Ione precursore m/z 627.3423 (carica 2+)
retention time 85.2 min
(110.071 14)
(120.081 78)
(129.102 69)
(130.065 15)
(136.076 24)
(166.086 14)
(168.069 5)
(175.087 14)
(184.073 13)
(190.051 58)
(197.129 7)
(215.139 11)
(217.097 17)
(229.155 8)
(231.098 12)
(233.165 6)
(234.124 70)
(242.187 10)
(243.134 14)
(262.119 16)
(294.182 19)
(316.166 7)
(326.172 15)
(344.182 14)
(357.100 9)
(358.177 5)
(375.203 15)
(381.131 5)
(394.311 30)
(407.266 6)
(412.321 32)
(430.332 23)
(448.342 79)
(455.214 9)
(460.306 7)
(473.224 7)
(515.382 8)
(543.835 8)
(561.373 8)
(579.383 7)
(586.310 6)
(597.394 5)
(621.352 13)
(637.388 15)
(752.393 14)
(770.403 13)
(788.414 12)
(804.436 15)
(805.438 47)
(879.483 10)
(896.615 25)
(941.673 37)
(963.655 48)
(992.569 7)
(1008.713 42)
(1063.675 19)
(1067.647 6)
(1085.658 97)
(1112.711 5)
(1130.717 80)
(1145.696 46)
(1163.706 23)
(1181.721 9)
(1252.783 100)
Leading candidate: NFLELTELKF
Match confidence: near certain
Formula: C60H92N12O17
Monoisotopic mass: 1252.6703 Da
Error: -0.2 ppm
Explained intensity: 16%
Bonds covered: 5 of 9
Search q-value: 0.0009
Source protein: V-type proton ATPase 116 kDa subunit a 1 (ATP6V0A1, Q93050)
Location: 121-130
Residues the ladder does not order: N1-F2, E4-E7
Peak annotations: F immonium (120.081), a2 (234.124), y2 (294.182), b2 (262.119), b3 (375.203), y1 (166.086), y7 (879.483), y8 (992.569), y3 (407.266), b3-NH3 (358.177)

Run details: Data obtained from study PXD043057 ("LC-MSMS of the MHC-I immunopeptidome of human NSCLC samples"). The sample analysed here came from Homo sapiens. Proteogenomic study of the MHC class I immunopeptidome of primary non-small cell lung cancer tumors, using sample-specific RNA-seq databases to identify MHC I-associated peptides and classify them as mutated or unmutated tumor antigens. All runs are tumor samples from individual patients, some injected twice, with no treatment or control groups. Sample details: material: lung tumor tissue; clinical group: non-small cell lung carcinoma; extract: MHC class I immunoprecipitation (W6/32), eluted peptides. The experiment did not involve protease digestion of the sample. The instrument in this experiment was orbitrap.